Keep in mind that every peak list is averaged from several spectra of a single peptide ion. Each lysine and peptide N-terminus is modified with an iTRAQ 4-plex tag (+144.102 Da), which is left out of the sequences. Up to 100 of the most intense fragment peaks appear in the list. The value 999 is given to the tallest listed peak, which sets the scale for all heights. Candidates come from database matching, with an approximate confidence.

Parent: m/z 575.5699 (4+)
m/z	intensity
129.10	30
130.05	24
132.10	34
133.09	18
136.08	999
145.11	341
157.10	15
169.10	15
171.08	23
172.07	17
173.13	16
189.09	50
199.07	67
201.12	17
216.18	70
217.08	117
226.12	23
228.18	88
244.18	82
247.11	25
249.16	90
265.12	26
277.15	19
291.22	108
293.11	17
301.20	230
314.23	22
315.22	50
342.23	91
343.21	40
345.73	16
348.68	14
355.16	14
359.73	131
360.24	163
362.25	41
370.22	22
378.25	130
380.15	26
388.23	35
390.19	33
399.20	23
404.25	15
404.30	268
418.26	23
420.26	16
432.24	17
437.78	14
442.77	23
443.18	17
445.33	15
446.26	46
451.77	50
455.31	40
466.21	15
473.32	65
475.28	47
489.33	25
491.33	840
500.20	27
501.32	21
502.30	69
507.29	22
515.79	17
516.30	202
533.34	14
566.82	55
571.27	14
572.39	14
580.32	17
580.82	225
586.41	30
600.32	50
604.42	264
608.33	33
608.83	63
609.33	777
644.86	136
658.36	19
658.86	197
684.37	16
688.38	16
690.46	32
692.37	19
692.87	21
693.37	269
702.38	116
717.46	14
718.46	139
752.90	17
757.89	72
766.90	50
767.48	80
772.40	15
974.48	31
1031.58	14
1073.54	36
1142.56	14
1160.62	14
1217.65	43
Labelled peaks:
mz,ion
129.10,internal GV-CO
132.10,y1+
136.08,immonium Y
145.11,whole tag
157.10,internal GV
173.13,internal LS-CO
189.09,internal SE-CO
199.07,internal SE-H2O
201.12,internal LS
216.18,a1+
217.08,internal SE
244.18,b1+
249.16,internal YL-CO
265.12,internal EY-CO
277.15,internal YL
293.11,internal EY
315.22,b2+
342.23,internal SK-H2O
359.73,b4++
360.24,internal SK
380.15,internal SEY
404.25,internal MK
404.30,y2+
418.26,a3+
442.77,b6-H2O++
443.18,internal PSEE
446.26,b3+
451.77,b6++
473.32,y3-H2O+
475.28,internal AMK
491.33,y3+
500.20,internal PSEEG
507.29,b7-H2O++
516.30,b7++
580.82,b8++
586.41,y4-H2O+
600.32,b9-H2O++
604.42,y4+
609.33,b9++
658.86,b10++
690.46,a4+
693.37,b11-H2O++
702.38,b11++
718.46,b4+
757.89,b12-H2O++
766.90,b12++
767.48,y5+
1031.58,b7+
1160.62,b8+
1217.65,b9+
Likeliest peptide: VAMKPSEEGVSEYLSKL (99%)
Monoisotopic mass: 2298.2507 Da
Backbone bonds with an ion: 15 of 16

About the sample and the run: Organism of origin: Plasmodium falciparum. The method of fragmentation was HCD.